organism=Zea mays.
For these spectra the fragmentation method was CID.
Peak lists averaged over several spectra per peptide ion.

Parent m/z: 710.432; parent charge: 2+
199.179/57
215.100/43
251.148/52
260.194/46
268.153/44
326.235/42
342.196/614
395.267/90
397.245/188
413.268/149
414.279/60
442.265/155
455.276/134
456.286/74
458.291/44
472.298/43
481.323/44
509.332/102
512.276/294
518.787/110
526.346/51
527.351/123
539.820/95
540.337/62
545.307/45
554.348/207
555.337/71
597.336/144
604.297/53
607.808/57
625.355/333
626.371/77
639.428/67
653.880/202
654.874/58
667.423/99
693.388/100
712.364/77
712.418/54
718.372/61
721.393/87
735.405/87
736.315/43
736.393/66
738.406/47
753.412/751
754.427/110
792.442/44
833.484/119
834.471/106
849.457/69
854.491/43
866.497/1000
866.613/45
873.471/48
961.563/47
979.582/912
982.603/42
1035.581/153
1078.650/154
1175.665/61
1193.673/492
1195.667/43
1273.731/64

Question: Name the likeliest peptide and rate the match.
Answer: LLDVLLQLDHLK
Estimated confidence: very strong

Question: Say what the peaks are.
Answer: a2 = 199.179; DV internal = 215.100; HL internal = 251.148; y2 = 260.194; VLL internal = 326.235; b3 = 342.196; y3 = 397.245; y4 = 512.276; a5 = 526.346; y9²⁺ = 539.820; b5 = 554.348; y10²⁺ = 597.336; y5 = 625.355; a6 = 639.428; y11²⁺ = 653.880; b6 = 667.423; y6-H2O = 735.405; y6-NH3 = 736.393; y6 = 753.412; y6 M+1 = 754.427; y7-NH3 = 849.457; y7 = 866.497; y8-H2O = 961.563; y8 = 979.582; y9 = 1078.650; y10-H2O = 1175.665; y10 = 1193.673; b11 = 1273.731

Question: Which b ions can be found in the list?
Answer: b3, b5, b6 and b11.